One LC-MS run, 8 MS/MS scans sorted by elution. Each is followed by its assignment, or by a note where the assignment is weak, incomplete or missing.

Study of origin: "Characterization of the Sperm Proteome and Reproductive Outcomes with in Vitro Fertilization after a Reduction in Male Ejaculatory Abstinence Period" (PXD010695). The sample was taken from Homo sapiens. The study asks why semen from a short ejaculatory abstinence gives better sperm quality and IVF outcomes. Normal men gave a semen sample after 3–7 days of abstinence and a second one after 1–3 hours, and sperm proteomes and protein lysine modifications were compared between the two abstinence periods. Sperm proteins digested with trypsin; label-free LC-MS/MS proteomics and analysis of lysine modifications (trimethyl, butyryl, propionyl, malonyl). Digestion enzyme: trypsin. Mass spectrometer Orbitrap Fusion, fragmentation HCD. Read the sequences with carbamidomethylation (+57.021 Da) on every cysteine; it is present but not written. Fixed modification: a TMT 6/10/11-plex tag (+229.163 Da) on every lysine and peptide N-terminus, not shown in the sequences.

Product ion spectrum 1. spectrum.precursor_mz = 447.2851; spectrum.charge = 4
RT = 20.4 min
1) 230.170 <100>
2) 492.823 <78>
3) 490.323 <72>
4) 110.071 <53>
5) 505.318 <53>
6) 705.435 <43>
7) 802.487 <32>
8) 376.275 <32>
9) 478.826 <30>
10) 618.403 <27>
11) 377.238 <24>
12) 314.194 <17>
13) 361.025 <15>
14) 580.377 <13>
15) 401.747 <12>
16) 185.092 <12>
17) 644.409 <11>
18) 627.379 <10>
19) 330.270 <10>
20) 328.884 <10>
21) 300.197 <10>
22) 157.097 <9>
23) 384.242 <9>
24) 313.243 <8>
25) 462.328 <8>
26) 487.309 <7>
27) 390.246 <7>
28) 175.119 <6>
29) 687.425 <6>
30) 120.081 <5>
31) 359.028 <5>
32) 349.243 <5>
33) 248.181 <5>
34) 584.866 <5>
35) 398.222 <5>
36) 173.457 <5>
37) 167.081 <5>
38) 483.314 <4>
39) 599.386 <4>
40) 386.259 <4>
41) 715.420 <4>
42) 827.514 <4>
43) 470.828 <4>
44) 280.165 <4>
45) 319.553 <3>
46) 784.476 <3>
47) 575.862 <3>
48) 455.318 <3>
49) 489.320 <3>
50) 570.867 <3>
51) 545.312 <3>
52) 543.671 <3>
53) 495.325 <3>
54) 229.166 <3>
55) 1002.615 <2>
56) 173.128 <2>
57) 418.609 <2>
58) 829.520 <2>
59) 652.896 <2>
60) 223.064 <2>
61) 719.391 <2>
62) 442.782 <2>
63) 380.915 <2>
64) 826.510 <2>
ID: FLHKPSIEK (very strong)
Modifications: only the fixed ones
Elemental formula: C76[13C]12H143N16[15N]3O19
Measured neutral mass: 1785.111 Da
Order not fixed by the main ion series: none
Labelled peaks: 110.071 [H immonium] | 120.081 [F immonium] | 157.097 [PS-28 internal] | 167.081 [PS-18 internal] | 185.092 [PS internal] | 230.170 [tag ion] | 314.194 [b3^2+] | 328.884 [b4^3+] | 349.243 [a1] | 376.275 [y1] | 377.238 [b1] | 390.246 [b6^3+] | 401.747 [y5^2+] | 442.782 [parent-18^4+] | 455.318 [KP internal] | 462.328 [a2] | 487.309 [y2-18] | 490.323 [b2] | 492.823 [b4^2+] | 495.325 [HK internal] | 505.318 [y2] | 575.862 [b6-18^2+] | 580.377 [y6^2+] | 584.866 [b6^2+] | 599.386 [a3] | 618.403 [y3] | 627.379 [b3] | 687.425 [y4-18] | 705.435 [y4] | 784.476 [y5-18] | 802.487 [y5]

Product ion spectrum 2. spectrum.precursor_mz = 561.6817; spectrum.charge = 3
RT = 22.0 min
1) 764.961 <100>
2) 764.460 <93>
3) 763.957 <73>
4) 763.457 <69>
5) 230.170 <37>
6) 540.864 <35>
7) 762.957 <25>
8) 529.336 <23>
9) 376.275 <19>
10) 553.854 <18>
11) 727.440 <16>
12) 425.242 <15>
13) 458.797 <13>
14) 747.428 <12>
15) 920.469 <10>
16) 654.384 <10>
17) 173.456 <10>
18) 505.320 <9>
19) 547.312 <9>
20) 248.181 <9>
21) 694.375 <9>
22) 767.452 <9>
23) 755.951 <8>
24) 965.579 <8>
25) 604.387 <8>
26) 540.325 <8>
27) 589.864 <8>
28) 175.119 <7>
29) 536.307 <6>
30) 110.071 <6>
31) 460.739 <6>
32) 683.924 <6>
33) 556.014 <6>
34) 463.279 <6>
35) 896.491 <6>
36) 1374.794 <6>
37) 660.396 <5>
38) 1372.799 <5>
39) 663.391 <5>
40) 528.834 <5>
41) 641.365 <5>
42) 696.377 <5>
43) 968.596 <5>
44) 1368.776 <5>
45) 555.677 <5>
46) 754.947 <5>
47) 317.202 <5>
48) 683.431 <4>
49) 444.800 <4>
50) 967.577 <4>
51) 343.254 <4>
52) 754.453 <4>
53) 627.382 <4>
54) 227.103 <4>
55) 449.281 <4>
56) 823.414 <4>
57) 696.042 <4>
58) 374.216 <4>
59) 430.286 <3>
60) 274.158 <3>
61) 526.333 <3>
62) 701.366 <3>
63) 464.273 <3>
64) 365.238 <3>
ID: SLKEYVEK (strong)
Modifications: only the fixed ones
Elemental formula: C69[13C]12H134N13[15N]3O21
Measured neutral mass: 1682.023 Da
Order not fixed by the main ion series: none
Labelled peaks: 230.170 [tag ion] | 317.202 [b1] | 376.275 [y1] | 430.286 [b2] | 458.797 [b4^2+] | 505.320 [y2] | 540.325 [b5^2+] | 555.677 [parent-18^3+] | 556.014 [parent-17^3+] | 589.864 [b6^2+] | 604.387 [y3] | 627.382 [y6^2+] | 654.384 [b7^2+] | 683.924 [y7^2+] | 767.452 [y4] | 896.491 [y5]

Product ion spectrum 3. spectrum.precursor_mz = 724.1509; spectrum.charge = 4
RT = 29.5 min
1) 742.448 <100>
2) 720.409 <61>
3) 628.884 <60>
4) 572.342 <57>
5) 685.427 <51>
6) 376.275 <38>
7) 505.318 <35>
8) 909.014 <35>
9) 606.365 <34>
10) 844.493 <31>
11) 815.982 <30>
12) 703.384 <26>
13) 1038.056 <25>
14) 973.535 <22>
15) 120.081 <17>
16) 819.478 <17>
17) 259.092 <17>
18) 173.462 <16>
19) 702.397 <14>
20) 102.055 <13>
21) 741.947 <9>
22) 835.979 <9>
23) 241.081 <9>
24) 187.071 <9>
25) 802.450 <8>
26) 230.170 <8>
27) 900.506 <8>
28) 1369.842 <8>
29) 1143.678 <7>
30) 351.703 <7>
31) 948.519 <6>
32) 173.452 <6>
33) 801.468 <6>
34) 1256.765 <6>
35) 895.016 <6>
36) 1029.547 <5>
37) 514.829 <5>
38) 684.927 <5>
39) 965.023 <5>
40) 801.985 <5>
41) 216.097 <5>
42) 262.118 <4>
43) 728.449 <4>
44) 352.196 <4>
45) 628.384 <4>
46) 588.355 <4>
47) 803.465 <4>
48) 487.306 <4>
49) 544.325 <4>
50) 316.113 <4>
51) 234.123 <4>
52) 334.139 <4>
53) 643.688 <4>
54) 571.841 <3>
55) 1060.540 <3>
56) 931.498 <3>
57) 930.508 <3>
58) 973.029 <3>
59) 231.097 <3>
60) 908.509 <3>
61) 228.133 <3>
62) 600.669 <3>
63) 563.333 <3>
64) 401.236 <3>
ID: EKVNVDIINFGEEEVNTEK (strong)
Modifications: only the fixed ones
Elemental formula: C119[13C]12H212N27[15N]3O42
Measured neutral mass: 2892.574 Da
Order not fixed by the main ion series: E1-V5
Labelled peaks: 102.055 [E immonium] | 120.081 [F immonium] | 187.071 [GE internal] | 216.097 [NT internal] | 228.133 [IN internal] | 230.170 [tag ion] | 231.097 [TE internal] | 234.123 [NF-28 internal] | 241.081 [EE-18 internal] | 259.092 [EE internal] | 262.118 [NF internal] | 316.113 [GEE internal] | 334.139 [FGE internal] | 351.703 [y4-18^2+] | 352.196 [y4-17^2+] | 376.275 [y1] | 401.236 [y5-18^2+] | 487.306 [y2-18] | 505.318 [y2] | 514.829 [b5^2+] | 563.333 [b6-18^2+] | 572.342 [b6^2+] | 588.355 [y3-18] | 606.365 [y3] | 628.884 [b7^2+] | 685.427 [b8^2+] | 702.397 [y4-18] | 703.384 [y4-17] | 720.409 [y4] | 742.448 [b9^2+] | 801.468 [y5-18] | 802.450 [y5-17] | 815.982 [b10^2+] | 819.478 [y5] | 835.979 [b11-17^2+] | 844.493 [b11^2+] | 900.506 [b12-17^2+] | 909.014 [b12^2+] | 930.508 [y6-18] | 931.498 [y6-17] | 948.519 [y6] | 965.023 [b13-17^2+] | 973.535 [b13^2+] | 1029.547 [b14-17^2+] | 1038.056 [b14^2+] | 1060.540 [y7-17] | 1143.678 [b6] | 1256.765 [b7] | 1369.842 [b8]

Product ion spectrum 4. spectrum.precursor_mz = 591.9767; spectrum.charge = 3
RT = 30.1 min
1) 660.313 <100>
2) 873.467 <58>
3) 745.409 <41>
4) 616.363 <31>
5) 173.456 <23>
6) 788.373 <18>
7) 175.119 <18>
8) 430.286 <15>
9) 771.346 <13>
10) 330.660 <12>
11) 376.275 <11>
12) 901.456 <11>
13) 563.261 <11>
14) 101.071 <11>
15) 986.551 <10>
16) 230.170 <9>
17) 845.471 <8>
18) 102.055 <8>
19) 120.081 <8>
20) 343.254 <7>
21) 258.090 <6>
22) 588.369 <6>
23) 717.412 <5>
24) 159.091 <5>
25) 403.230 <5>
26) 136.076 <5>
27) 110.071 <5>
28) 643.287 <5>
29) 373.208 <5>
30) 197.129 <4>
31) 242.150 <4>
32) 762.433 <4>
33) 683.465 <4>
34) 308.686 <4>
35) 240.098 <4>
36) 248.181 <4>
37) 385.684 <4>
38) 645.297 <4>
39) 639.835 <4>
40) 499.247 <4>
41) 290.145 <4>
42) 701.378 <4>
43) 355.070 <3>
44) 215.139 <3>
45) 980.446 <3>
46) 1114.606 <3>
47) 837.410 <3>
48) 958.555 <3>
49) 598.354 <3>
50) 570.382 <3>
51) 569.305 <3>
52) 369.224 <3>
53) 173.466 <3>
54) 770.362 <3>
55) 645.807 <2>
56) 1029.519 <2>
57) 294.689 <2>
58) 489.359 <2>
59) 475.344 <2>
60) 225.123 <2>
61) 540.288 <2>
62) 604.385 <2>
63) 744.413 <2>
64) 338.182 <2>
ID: LSWEQLQPCLDR (very strong)
Modifications: only the fixed ones
Elemental formula: C75[13C]4H125N20[15N]O23S
Measured neutral mass: 1772.908 Da
Order not fixed by the main ion series: none
Labelled peaks: 101.071 [Q immonium] | 102.055 [E immonium] | 159.091 [W immonium] | 175.119 [y1] | 230.170 [tag ion] | 242.150 [QL internal] | 258.090 [PC internal] | 290.145 [y2] | 330.660 [y5^2+] | 343.254 [b1] | 385.684 [y6-18^2+] | 403.230 [y3] | 430.286 [b2] | 563.261 [y4] | 588.369 [a3] | 598.354 [b3-18] | 616.363 [b3] | 643.287 [y5-17] | 660.313 [y5] | 717.412 [a4] | 745.409 [b4] | 770.362 [y6-18] | 771.346 [y6-17] | 788.373 [y6] | 845.471 [a5] | 873.467 [b5] | 901.456 [y7] | 958.555 [a6] | 986.551 [b6] | 1029.519 [y8] | 1114.606 [b7]

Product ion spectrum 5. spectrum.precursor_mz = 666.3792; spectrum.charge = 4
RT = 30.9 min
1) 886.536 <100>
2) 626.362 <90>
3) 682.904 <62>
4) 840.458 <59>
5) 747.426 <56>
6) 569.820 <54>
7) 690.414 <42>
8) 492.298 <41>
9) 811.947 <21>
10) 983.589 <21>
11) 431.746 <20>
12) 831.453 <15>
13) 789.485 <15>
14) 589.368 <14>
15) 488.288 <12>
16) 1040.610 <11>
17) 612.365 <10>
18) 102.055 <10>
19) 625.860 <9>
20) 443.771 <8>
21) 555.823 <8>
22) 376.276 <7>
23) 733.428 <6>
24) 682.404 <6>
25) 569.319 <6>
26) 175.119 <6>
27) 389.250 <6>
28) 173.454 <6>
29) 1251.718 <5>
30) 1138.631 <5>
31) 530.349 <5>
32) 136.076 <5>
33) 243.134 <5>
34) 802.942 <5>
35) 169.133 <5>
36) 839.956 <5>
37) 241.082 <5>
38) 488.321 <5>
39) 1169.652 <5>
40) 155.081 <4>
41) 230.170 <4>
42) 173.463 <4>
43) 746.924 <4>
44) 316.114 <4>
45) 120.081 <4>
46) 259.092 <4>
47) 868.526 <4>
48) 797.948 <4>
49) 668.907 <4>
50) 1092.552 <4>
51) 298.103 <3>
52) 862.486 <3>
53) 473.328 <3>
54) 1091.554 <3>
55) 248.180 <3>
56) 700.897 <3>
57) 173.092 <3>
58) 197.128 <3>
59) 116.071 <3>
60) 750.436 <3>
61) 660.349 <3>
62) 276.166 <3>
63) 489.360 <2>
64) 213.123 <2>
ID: KCDLYLLEEGPPVTTVLTR (very strong)
Modifications: only the fixed ones
Elemental formula: C114[13C]8H202N26[15N]2O35S
Measured neutral mass: 2661.488 Da
Order not fixed by the main ion series: K1-D3
Labelled peaks: 102.055 [E immonium] | 136.076 [Y immonium] | 155.081 [GP internal] | 169.133 [PV-28 internal] | 175.119 [y1] | 197.128 [PV internal] | 230.170 [tag ion] | 241.082 [EE-18 internal] | 243.134 [LE internal] | 259.092 [EE internal] | 276.166 [y2] | 298.103 [EEG-18 internal] | 316.114 [EEG internal] | 389.250 [y3] | 431.746 [b3^2+] | 443.771 [y8^2+] | 488.288 [b4^2+] | 488.321 [y4] | 492.298 [y9^2+] | 569.820 [b5^2+] | 589.368 [y5] | 626.362 [b6^2+] | 682.904 [b7^2+] | 690.414 [y6] | 747.426 [b8^2+] | 789.485 [y7] | 802.942 [b9-18^2+] | 811.947 [b9^2+] | 831.453 [b10-18^2+] | 840.458 [b10^2+] | 862.486 [b3] | 868.526 [y8-18] | 886.536 [y8] | 983.589 [y9] | 1040.610 [y10] | 1138.631 [b5] | 1169.652 [y11] | 1251.718 [b6]

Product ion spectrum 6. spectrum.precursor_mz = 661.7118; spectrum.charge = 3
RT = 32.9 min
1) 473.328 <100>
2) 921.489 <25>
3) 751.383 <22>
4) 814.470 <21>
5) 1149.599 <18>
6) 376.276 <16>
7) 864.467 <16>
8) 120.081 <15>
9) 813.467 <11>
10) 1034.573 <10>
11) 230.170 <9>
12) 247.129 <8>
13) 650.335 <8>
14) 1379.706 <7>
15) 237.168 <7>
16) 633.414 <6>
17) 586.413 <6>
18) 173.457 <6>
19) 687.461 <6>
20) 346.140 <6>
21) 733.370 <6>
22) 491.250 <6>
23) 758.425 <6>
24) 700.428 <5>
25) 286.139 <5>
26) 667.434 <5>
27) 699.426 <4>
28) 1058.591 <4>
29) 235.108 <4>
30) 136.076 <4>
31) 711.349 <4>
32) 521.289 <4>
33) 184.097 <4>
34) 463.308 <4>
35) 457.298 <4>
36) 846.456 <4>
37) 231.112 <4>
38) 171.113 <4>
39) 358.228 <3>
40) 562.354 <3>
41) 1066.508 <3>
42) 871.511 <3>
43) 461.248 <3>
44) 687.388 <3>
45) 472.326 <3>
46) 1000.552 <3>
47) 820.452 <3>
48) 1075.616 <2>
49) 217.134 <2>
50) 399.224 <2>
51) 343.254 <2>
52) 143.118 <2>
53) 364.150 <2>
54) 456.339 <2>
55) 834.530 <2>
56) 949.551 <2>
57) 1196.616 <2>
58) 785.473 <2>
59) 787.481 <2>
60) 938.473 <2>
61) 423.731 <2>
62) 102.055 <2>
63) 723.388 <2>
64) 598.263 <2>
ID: QYETIGLDFTIPK (very strong)
Modifications: only the fixed ones
Elemental formula: C87[13C]8H149N17[15N]2O26
Measured neutral mass: 1982.114 Da
Order not fixed by the main ion series: none
Labelled peaks: 102.055 [E immonium] | 120.081 [F immonium] | 136.076 [Y immonium] | 143.118 [IG-28 internal] | 171.113 [IG internal] | 230.170 [tag ion] | 237.168 [y2^2+] | 286.139 [GLD internal] | 346.140 [DFT-18 internal] | 358.228 [b1] | 364.150 [DFT internal] | 376.276 [y1] | 399.224 [IGLD internal] | 473.328 [y2] | 521.289 [b2] | 586.413 [y3] | 650.335 [b3] | 687.461 [y4] | 723.388 [a4] | 733.370 [b4-18] | 751.383 [b4] | 834.530 [y5] | 846.456 [b5-18] | 864.467 [b5] | 921.489 [b6] | 949.551 [y6] | 1034.573 [b7] | 1149.599 [b8] | 1379.706 [b10-18]

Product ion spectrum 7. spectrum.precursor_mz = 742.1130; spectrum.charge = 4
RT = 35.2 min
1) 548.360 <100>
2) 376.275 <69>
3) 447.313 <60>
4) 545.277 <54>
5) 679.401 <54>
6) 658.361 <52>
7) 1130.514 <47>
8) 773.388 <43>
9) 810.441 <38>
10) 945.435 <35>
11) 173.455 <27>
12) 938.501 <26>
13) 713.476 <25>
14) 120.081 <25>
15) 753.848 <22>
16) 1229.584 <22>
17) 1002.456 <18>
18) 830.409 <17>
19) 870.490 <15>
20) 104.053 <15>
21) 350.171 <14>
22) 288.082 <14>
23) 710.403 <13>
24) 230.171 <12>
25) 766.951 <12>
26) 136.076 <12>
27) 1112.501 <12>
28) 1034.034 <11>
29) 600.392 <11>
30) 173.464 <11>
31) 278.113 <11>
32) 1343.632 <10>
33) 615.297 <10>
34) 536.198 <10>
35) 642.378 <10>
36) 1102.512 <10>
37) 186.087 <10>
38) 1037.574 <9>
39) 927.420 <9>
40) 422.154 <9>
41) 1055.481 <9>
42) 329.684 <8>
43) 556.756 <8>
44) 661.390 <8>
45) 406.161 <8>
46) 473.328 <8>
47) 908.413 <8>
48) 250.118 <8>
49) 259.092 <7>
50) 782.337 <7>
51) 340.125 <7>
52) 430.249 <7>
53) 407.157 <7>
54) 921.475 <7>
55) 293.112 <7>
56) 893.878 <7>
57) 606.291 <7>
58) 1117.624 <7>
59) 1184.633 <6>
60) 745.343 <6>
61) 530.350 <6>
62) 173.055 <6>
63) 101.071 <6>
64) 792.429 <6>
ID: no confident match
Measured neutral mass: 2964.423 Da

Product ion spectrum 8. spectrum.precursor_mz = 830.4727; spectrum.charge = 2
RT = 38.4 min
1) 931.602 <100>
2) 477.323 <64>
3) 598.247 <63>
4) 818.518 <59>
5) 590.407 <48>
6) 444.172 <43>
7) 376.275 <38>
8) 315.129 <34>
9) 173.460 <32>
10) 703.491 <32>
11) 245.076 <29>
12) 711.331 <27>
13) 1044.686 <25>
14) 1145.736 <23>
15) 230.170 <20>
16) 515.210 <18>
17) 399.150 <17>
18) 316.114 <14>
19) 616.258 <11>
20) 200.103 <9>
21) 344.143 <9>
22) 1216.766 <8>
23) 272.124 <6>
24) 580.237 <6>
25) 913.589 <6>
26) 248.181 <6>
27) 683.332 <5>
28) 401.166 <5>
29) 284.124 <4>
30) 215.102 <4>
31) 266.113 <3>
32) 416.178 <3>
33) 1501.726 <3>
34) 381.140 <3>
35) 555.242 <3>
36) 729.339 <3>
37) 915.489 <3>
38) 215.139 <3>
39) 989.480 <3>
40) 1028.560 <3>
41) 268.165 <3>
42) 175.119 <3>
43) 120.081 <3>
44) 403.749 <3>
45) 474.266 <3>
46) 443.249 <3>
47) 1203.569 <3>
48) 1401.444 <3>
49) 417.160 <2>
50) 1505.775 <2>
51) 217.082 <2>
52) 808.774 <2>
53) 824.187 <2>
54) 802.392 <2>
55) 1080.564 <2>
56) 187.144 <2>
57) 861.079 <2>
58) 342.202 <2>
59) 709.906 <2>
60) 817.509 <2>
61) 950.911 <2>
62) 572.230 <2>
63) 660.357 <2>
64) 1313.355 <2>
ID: no reliable match
Measured neutral mass: 1658.931 Da